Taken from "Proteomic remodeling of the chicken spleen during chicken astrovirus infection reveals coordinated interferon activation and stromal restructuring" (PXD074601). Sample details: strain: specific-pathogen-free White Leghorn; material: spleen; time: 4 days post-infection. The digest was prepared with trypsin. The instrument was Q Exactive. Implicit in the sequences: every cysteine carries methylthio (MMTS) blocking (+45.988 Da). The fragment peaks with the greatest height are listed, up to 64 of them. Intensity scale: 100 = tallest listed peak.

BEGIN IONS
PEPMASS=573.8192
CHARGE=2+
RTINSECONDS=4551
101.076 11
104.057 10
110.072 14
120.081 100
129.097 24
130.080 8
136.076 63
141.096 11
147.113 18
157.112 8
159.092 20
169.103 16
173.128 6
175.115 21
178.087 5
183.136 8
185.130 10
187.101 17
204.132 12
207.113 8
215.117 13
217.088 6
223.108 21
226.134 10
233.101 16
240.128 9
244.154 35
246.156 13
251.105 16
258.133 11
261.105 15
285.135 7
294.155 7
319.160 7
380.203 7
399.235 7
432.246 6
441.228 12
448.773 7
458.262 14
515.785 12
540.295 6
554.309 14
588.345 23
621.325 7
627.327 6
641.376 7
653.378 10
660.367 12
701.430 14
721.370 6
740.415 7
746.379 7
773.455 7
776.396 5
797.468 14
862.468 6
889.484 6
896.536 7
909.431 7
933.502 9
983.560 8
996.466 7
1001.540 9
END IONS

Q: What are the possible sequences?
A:
1. YSVGVHFLPK (confidence 0.99)

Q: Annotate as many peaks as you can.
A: imm F (120.081), imm Y (136.076), a2 (223.108), y1 (147.113), b2 (251.105), y7 (797.468), imm H (110.072), int. GVHF (441.228), y9 (983.560), y8 (896.536), y7^2 (399.235), y5 (641.376), y8^2 (448.773), int. GVH (294.155)

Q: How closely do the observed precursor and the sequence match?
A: Using the theoretical m/z of 573.8189, one obtains an error of +0.5 ppm.

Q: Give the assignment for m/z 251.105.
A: m/z 251.105: b2, the first 2 residues (YS), charge 1+.

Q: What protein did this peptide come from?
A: adenosylhomocysteinase (AHCY, A0A8V0ZZJ0), residues 367 to 376.